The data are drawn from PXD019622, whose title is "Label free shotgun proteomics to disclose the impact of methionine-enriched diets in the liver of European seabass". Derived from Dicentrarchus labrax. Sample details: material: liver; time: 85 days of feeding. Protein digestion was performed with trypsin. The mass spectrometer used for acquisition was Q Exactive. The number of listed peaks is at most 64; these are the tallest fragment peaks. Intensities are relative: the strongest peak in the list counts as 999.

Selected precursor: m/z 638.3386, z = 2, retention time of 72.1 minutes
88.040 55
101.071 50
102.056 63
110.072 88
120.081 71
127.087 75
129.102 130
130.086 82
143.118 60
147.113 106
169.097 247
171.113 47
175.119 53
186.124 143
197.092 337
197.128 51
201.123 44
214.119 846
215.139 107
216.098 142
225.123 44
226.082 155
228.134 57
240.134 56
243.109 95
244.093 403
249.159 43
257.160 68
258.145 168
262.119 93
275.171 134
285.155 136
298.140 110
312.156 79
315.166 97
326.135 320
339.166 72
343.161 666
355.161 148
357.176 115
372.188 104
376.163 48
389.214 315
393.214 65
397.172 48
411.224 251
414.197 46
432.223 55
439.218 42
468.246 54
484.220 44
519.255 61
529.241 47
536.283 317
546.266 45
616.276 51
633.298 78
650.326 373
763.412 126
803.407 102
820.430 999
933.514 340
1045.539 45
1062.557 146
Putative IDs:
1. VNELGLNFNQK (prob. 99%)
Modified residues: none
Molecular formula: C56H90N16O18
Mass error: +0.6 ppm
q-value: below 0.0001
From protein: Non-selective voltage-gated ion channel VDAC3 (vdac3, A0A8P4GNA2)
Protein's organism: Dicentrarchus labrax
Peak labels: 101.071 (imm(Q)); 102.056 (imm(E)); 120.081 (imm(F)); 129.102 (y1-H2O); 130.086 (y1-NH3); 143.118 (internal LG-CO); 147.113 (y1); 171.113 (internal LG); 186.124 (a2); 197.092 (b2-NH3); 214.119 (b2); 216.098 (internal NE-CO); 226.082 (internal NE-H2O); 228.134 (internal LN); 243.109 (internal NQ); 244.093 (internal NE); 257.160 (y2-H2O); 258.145 (y2-NH3); 262.119 (internal NF); 275.171 (y2); 285.155 (internal GLN); 315.166 (a3); 326.135 (b3-NH3); 339.166 (internal NEL-H2O); 343.161 (b3); 357.176 (internal NEL); 372.188 (y3-NH3); 376.163 (internal NFN); 389.214 (y3); 414.197 (internal NELG); 432.223 (internal GLNF); 439.218 (b4-NH3); 519.255 (y4-NH3); 536.283 (y4); 633.298 (y5-NH3); 650.326 (y5); 763.412 (y6); 803.407 (y7-NH3); 820.430 (y7); 933.514 (y8); 1045.539 (y9-NH3); 1062.557 (y9)